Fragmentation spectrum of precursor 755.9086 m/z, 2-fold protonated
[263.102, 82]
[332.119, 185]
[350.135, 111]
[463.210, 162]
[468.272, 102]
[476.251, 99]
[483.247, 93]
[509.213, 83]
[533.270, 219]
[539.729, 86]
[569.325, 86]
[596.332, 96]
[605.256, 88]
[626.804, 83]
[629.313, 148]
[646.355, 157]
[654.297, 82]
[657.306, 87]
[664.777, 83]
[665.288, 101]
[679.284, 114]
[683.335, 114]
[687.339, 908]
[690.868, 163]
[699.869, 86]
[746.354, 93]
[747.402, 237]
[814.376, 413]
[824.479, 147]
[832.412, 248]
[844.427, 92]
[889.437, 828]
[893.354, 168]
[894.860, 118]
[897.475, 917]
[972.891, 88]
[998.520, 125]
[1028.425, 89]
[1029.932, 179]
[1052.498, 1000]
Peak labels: 533.27 = y4, 687.34 = y6 +PG, 897.48 = y8 +PI, 998.52 = y9 +T, 824.48 = b8, 596.33 = b6-H2O, 747.40 = p-NH3++
Assignment: IALTNTPIPGTYHL
Est. probability: 0.85
Monoisotopic mass: 1509.8191 Da; Intensity explained: 32%; Bonds covered: 4 of 13; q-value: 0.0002; Precursor neutral mass: 1509.803 Da; Peptide ends: one end was not made by the enzyme; Order not shown by the fragments: I1-N5, P7-I8, P9-G10, T11-L14

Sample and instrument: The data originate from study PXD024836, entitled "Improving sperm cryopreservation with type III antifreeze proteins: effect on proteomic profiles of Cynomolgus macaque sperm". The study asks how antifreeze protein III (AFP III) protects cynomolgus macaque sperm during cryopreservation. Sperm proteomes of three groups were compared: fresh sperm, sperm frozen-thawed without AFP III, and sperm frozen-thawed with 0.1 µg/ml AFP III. The sample: organism: Macaca fascicularis; material: sperm. The peptides result from digestion with trypsin. Acquisition instrument: timsTOF Pro.